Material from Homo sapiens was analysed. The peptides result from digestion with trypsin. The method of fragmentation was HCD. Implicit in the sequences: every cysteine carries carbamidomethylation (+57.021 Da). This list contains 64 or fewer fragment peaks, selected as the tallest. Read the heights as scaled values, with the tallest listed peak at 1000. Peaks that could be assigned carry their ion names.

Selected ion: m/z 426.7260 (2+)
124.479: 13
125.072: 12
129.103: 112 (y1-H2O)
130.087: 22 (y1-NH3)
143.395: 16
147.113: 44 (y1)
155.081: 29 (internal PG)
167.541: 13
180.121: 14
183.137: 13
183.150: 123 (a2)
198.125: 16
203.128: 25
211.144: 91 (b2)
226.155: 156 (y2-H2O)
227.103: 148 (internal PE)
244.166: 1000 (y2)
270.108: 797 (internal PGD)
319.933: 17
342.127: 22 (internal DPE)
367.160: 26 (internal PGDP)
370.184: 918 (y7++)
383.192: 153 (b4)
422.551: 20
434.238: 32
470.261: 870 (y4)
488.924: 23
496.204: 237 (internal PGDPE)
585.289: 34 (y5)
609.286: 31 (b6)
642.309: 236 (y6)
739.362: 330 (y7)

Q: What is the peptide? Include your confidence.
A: LPGDPEPK, confident

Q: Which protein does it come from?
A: E3 ubiquitin-protein ligase TRIM50 (TRIM50, Q86XT4), residues 80 to 87 (shared; other genes: 2).

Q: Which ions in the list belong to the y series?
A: y1, y2, y4, y5, y6 and y7.